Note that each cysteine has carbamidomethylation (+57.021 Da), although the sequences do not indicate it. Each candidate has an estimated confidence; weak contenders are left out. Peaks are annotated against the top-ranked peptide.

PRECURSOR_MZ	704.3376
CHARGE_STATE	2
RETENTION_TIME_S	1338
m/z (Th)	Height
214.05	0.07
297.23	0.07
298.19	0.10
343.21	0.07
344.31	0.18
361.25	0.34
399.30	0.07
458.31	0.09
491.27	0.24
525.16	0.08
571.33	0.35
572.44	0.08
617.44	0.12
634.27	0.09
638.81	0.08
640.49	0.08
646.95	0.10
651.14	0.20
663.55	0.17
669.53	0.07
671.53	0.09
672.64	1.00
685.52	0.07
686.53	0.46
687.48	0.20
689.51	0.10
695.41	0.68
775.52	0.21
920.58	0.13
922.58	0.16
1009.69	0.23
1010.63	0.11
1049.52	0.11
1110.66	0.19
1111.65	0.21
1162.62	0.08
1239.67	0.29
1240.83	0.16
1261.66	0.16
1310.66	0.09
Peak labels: [(298.19, "b3"), (399.30, "b4"), (458.31, "a5"), (617.44, "y5"), (646.95, "y12-H2O^2"), (671.53, "y6-NH3"), (695.41, "precursor-H2O^2"), (775.52, "y7"), (920.58, "b9"), (922.58, "y8"), (1009.69, "y9"), (1010.63, "y9 isotope"), (1049.52, "b10"), (1110.66, "y10"), (1162.62, "b11"), (1239.67, "y11"), (1240.83, "y11 isotope"), (1261.66, "b12"), (1310.66, "y12")]
Likeliest peptide: PAETSM(ox)SAEELVK
Match confidence: secure, 99%
PTMs: oxidation on M6 | Formula: C58H98N14O24S | Theoretical neutral mass: 1406.6599 Da | Precursor mass error: +0.5 ppm | Explained intensity: 43% | Protein: Uncharacterized protein YjoA (yjoA, O34334) | Location: 34-46 | Taxon: Bacillus subtilis | Observed mass: 1406.661 Da | Order taken from the database: S7-A8

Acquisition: The sample originates from Bacillus subtilis subsp. subtilis str. 168. Sample conditions: strain: 168 trp+; material: cells (intracellular proteins); extract: Lys-C digest; method: LTQ Orbitrap Elite, CID. Fragmented by CID. Expect fragment mass errors of up to 0.5 m/z.